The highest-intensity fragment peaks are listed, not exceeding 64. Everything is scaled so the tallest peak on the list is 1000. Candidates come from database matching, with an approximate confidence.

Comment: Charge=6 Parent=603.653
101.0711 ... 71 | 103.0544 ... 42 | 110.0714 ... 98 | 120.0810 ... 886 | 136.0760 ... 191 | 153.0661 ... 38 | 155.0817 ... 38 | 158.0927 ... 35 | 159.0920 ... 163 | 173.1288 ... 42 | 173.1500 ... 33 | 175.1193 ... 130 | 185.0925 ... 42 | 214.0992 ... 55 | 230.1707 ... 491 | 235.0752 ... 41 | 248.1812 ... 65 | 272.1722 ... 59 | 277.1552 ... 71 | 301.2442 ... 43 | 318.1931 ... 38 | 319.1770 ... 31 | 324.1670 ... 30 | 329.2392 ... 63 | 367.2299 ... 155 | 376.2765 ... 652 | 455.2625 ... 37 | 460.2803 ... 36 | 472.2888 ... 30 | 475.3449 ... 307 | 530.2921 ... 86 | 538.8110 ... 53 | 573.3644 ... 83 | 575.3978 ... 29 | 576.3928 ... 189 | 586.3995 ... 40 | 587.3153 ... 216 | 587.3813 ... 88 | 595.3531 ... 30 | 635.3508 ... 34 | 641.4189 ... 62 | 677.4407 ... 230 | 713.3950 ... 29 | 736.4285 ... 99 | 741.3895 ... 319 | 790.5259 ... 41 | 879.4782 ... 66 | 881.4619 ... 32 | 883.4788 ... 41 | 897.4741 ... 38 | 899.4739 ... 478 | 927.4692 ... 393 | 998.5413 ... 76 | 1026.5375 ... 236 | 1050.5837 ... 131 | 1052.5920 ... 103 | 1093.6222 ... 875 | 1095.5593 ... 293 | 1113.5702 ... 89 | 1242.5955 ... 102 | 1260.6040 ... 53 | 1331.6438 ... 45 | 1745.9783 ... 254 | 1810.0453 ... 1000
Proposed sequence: (+229.16)-HYGPGWVSM(+15.99)ANAGK(+229.16)DTNGSQFFITTVK(+229.16) (confident)
Elemental formula: C155[13C]12H253N38[15N]3O46S
Calculated mass: 3615.8753 Da
Explained intensity: 60%
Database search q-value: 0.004
Protein match: Peptidyl-prolyl cis-trans isomerase B (PPIB, P23284)
Protein's organism: Homo sapiens
Neutral mass: 3615.874 Da
Order not shown by the fragments: P4-G5, N11-F22
Assigned peaks:
101.0711 ... 71 <imm. Q> | 103.0544 ... 42 <unassigned> | 110.0714 ... 98 <imm. H> | 120.0810 ... 886 <imm. F> | 136.0760 ... 191 <imm. Y> | 153.0661 ... 38 <unassigned> | 155.0817 ... 38 <GP internal> | 158.0927 ... 35 <unassigned> | 159.0920 ... 163 <imm. W> | 173.1288 ... 42 <unassigned> | 173.1500 ... 33 <unassigned> | 175.1193 ... 130 <unassigned> | 185.0925 ... 42 <unassigned> | 214.0992 ... 55 <unassigned> | 230.1707 ... 491 <cleaved tag> | 235.0752 ... 41 <SM(+15.99) internal> | 248.1812 ... 65 <unassigned> | 272.1722 ... 59 <unassigned> | 277.1552 ... 71 <unassigned> | 301.2442 ... 43 <unassigned> | 318.1931 ... 38 <unassigned> | 319.1770 ... 31 <unassigned> | 324.1670 ... 30 <unassigned> | 329.2392 ... 63 <unassigned> | 367.2299 ... 155 <b1> | 376.2765 ... 652 <y1> | 455.2625 ... 37 <unassigned> | 460.2803 ... 36 <unassigned> | 472.2888 ... 30 <unassigned> | 475.3449 ... 307 <y2> | 530.2921 ... 86 <b2> | 538.8110 ... 53 <unassigned> | 573.3644 ... 83 <unassigned> | 575.3978 ... 29 <unassigned> | 576.3928 ... 189 <y3> | 586.3995 ... 40 <unassigned> | 587.3153 ... 216 <b3> | 587.3813 ... 88 <unassigned> | 595.3531 ... 30 <unassigned> | 635.3508 ... 34 <unassigned> | 641.4189 ... 62 <unassigned> | 677.4407 ... 230 <y4> | 713.3950 ... 29 <a5> | 736.4285 ... 99 <unassigned> | 741.3895 ... 319 <b5> | 790.5259 ... 41 <y5> | 879.4782 ... 66 <unassigned> | 881.4619 ... 32 <unassigned> | 883.4788 ... 41 <unassigned> | 897.4741 ... 38 <y21+++> | 899.4739 ... 478 <a6> | 927.4692 ... 393 <b6> | 998.5413 ... 76 <a7> | 1026.5375 ... 236 <b7> | 1050.5837 ... 131 <unassigned> | 1052.5920 ... 103 <unassigned> | 1093.6222 ... 875 <unassigned> | 1095.5593 ... 293 <b8-H2O> | 1113.5702 ... 89 <b8> | 1242.5955 ... 102 <b9-H2O> | 1260.6040 ... 53 <b9> | 1331.6438 ... 45 <b10> | 1745.9783 ... 254 <unassigned> | 1810.0453 ... 1000 <unassigned>

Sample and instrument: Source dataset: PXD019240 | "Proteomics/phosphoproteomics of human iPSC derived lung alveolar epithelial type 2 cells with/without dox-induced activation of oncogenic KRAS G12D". Species: Homo sapiens. Recorded for this sample: strain: iPSC line with NKX2-1 GFP and SFTPC tdTomato reporters; material: iPSC-derived alveolar epithelial type 2 cells; genotype: doxycycline-inducible KRAS G12D in AAVS1; extract: whole proteome; tmt mix: doxycycline vs vehicle. enzyme=trypsin. The instrument used was Q Exactive HF-X. Fragment peaks have been charge-reduced to 1+ wherever their charge could be determined.